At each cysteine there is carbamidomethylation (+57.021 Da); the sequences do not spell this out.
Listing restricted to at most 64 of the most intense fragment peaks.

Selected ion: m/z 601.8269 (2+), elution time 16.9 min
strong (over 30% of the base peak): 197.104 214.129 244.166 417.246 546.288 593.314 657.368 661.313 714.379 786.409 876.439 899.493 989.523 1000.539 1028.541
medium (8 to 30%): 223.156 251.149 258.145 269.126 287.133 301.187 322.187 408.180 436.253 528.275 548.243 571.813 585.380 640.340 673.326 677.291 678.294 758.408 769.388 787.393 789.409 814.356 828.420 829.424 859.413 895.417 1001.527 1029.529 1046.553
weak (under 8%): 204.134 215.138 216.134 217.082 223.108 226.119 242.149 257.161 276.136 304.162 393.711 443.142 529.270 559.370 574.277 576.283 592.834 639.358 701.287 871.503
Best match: GRLSKDEIER
Assignment confidence: 0.99
Elemental formula: C49H87N17O18; Calculated mass: 1201.6415 Da; Precursor error: -1.9 ppm; Intensity explained: 61%; Backbone bonds with an ion: 8 of 9; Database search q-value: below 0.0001; Neutral mass: 1201.639 Da; Residues whose order the peaks leave open: G1-R2
Interpreted peaks: 546.288 = y4; 657.368 = b6; 593.314 = precursor-NH3 2+; 197.104 = b2-NH3; 786.409 = b7; 989.523 = y8; 876.439 = y7; 1028.541 = b9; 661.313 = y5; 1000.539 = a9; 899.493 = b8; 417.246 = y3; 214.129 = b2; 789.409 = y6; 859.413 = y7-NH3; 640.340 = b6-NH3; 769.388 = b7-NH3; 287.133 = y2-NH3; 528.275 = y4-H2O; 304.162 = y2; 871.503 = a8; 216.134 = int. SK; 639.358 = b6-H2O; 393.711 = b7 2+

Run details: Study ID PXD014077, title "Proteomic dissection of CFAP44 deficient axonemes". Biological source: Leishmania mexicana MHOM/GT/2001/U1103. Sample conditions: strain: MHOM/GT/2001/U1103 Cas9 T7; material: flagellar skeletons (axonemes) of promastigotes; genotype: parental (Cas9 T7); extract: detergent- and salt-insoluble flagellar skeleton fraction. Protease: trypsin. MS/MS on Q Exactive, fragmentation by HCD.